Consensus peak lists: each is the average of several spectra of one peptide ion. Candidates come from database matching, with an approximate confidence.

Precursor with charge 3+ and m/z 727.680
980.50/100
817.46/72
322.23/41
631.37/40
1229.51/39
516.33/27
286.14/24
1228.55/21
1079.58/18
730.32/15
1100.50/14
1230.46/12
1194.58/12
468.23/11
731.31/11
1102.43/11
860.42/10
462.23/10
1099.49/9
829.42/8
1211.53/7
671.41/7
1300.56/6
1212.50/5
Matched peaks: y4 (516.33), y5 +D (631.37), y6 +W (817.46), y7 +Y (980.50), y8 +V (1079.58), b2 +VW (286.14), b8 (860.42), b10 +QN (1102.43), b7-NH3 (730.32)
Match: VWSN[+0.9840]SGDLQNVYWDVLER
P(correct): 45%
Lower-ranked matches: VWSNSGDLQN[+0.9840]VYWDVLER, 40%
Taxon: Escherichia coli

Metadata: The sample originates from Escherichia coli. MS/MS fragmentation: HCD. Fragment masses are of low resolution, good to about 0.5 m/z.